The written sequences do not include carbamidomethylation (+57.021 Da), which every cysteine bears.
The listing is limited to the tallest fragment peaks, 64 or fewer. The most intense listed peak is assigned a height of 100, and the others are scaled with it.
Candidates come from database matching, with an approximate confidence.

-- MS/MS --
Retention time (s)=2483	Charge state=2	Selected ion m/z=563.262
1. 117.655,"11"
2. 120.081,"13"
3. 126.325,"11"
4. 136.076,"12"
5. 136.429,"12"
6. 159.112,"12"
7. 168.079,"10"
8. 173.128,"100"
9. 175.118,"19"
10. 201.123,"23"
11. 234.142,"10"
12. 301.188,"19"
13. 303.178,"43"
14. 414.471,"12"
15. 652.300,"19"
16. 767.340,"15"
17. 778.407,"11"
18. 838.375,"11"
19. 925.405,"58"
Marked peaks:
m/z 173.128: a2
m/z 925.405: y8
m/z 303.178: y2
m/z 201.123: b2
m/z 652.300: y5
m/z 175.118: y1
m/z 767.340: y6
m/z 120.081: imm F
m/z 838.375: y7
Leading candidate: SISADSFDQR (0.99)
Formula: C46H72N14O19; Explained intensity: 71%; From protein: B-cell CLL/lymphoma 9 protein (BCL9, O00512); Location: 102-111; Observed mass: 1124.509 Da; Residues whose order the peaks leave open: S1-I2, S6-D8

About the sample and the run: Origin (species): Homo sapiens. Sample conditions: strain: OSU-CLL; material: cells; treatment: alkyne-tagged analog 19; time: 2 h; extract: click-chemistry biotin azide streptavidin pull-down, tryptic digest. Cleaved with trypsin. Run on Orbitrap Fusion Lumos, fragmented with HCD.